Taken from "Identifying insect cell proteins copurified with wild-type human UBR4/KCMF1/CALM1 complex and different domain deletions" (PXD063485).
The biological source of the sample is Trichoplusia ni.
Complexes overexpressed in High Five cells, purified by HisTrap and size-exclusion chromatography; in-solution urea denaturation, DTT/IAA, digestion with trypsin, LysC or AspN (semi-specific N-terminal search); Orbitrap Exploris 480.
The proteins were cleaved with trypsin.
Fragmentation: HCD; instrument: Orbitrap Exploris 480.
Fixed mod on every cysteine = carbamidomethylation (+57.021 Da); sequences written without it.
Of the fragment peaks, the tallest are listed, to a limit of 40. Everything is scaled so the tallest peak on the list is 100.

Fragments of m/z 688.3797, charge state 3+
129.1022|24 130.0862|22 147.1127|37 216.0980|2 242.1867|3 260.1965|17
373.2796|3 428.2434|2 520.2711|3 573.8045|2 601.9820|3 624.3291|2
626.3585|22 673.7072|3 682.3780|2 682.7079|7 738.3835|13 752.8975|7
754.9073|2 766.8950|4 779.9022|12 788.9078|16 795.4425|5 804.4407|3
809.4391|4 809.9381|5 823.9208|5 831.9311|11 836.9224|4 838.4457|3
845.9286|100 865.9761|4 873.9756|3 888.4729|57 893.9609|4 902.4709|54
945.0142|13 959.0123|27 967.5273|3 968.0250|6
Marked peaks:
147.1127: y1 +K
260.1965: y2 +L
373.2796: y3 +L
754.9073: y13++
804.4407: y14++ +V
626.3585: y16+++ +IR
428.2434: b8++
573.8045: b10++ +YQ
624.3291: b11++ +T
738.3835: b13++ +EV
788.9078: b14++ +T
845.9286: b15++ +N
902.4709: b16++ +L
959.0123: b17++ +L
129.1022: y1-H2O
130.0862: y1-NH3
242.1867: y2-H2O
795.4425: y14-H2O++
873.9756: y15-NH3++
838.4457: b8-NH3
779.9022: b14-H2O++
836.9224: b15-H2O++
893.9609: b16-NH3++
682.3780: precursor-H2O+++
682.7079: precursor-NH3+++
216.0980: TN internal
Interpretation: GEIRVGSRYQTEVTNLLK (99%)
Mods: none; Calculated monoisotopic mass: 2062.1171 Da; Share of listed intensity explained: 76%; Bonds covered: 11 of 17; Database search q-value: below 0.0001; From protein: Metastasis-associated protein MTA3 (LOC113504993, A0A7E5WRR6); Species: Trichoplusia ni; Order taken from the database: G1-E2, I3-R4, G6-R8, Y9-Q10, E12-V13